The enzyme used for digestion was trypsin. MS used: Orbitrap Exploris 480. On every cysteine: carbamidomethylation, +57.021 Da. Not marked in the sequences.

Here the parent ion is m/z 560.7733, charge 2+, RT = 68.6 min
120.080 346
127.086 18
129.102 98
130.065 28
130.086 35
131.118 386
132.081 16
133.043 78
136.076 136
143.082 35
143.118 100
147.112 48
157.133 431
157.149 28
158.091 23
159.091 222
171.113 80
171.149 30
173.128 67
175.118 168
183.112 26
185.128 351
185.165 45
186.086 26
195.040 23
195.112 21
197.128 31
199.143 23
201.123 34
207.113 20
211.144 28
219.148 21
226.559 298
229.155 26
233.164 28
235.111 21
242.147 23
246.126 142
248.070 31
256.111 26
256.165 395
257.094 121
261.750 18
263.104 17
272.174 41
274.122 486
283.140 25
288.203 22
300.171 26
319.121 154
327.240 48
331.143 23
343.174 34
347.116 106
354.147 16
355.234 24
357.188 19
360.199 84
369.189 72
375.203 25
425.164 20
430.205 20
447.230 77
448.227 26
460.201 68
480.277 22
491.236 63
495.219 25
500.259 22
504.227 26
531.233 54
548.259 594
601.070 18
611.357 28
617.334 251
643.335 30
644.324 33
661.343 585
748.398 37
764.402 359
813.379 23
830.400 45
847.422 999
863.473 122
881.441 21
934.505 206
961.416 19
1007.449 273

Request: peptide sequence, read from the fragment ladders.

Neutral precursor mass: 1119.532 Da, from m/z 560.7733 at charge 2+.

y series | from C-terminus | start H2O + H+ (19.018):
y1 175.118: +156.100 = R
y3 360.199: +185.081 = possibly A + N, or G + Q
y4 491.236: +131.037 = M
y5 548.259: +57.023 = G
y6 661.343: +113.084 = L/I
y7 847.422: +186.079 = W
y8 1007.449: +160.027 = C(+57.02)
Delta mass, final y ion to intact peptide (MH+): 113.09 = L/I

The b-ion series, read from the N-terminus, with a start of 1.007 (one proton):
b2 274.122: +273.115 = possibly C(+57.02) + L/I, or S + W
b3 460.201: +186.079 = W

Combined: LCWLGM[185.081]R. These steps give only the mass of each gap. Leu and Ile weigh the same, so both are written L.

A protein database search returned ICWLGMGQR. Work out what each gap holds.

185.081 Da is GQ, whose residues add up to 185.080.
Total: 1119.532 Da calculated, 1119.532 Da from the precursor.

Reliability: 0.99
Matched peaks:
133.043 → Imm-C(cam)
143.118 → LG-CO internal
158.091 → y(1)-NH3+
159.091 → Imm-W
171.113 → LG internal
175.118 → y(1)+
186.086 → GQ internal
246.126 → y(4)++
256.111 → b(2)-H2O+
272.174 → WL-CO internal
274.122 → b(2)+
300.171 → WL internal
319.121 → CW-CO internal
343.174 → y(3)-NH3+
347.116 → CW internal
357.188 → WLG internal
360.199 → y(3)+
460.201 → b(3)+
491.236 → y(4)+
504.227 → y(8)++
531.233 → y(5)-NH3+
548.259 → y(5)+
644.324 → y(6)-NH3+
661.343 → y(6)+
830.400 → y(7)-NH3+
847.422 → y(7)+
1007.449 → y(8)+
Likely also present: AIAVFGLGNTR (2+, m/z 559.82): b(2)+ 185.128, b(3)+ 256.165, b(4)+ 355.234, y(4)+ 447.230, y(6)+ 617.334, y(7)+ 764.402, y(8)+ 863.473, y(9)+ 934.505